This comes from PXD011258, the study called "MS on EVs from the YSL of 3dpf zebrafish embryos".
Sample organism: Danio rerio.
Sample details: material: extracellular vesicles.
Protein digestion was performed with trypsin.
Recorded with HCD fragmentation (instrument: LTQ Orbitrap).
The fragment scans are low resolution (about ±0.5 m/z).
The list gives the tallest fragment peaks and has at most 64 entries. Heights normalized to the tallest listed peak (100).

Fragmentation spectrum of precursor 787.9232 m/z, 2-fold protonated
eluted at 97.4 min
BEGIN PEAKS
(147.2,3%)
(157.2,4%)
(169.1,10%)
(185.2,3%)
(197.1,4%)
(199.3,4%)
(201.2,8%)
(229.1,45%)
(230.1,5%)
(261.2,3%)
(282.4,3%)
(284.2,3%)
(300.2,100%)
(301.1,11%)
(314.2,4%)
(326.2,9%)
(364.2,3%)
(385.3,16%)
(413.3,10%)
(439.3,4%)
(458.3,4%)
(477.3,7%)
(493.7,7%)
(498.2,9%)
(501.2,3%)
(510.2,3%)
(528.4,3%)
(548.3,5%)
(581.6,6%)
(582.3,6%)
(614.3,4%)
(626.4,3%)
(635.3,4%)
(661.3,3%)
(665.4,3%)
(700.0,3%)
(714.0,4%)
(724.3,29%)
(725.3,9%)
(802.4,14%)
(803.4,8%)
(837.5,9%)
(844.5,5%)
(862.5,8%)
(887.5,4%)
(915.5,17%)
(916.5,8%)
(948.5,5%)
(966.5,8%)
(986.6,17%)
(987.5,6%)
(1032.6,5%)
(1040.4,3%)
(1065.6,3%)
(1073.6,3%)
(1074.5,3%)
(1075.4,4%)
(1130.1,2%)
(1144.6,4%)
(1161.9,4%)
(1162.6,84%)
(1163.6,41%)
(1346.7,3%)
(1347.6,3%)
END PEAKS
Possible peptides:
* VEALPVELPEHIASA [almost certain]
PTMs: none; Elemental formula: C71H115N17O23; Error: -2.1 ppm; Share of listed intensity explained: 61%; Bonds covered: 8 of 14; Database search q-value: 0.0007; Observed mass: 1573.832 Da; Specificity: one end was not made by the enzyme
What each peak is: y5 at 498.2, y7 +PE at 724.3, y8 +L at 837.5, y9 +E at 966.5, y10 +V at 1065.6, y11 +P at 1162.6, y13 +AL at 1346.7, b2 +VE at 229.1, b3 +A at 300.2, b4 +L at 413.3, b5 +P at 510.2, y11-H2O at 1144.6, a2 at 201.2, a4 at 385.3, y7 isotope at 725.3, y11 isotope at 1163.6, y13 isotope at 1347.6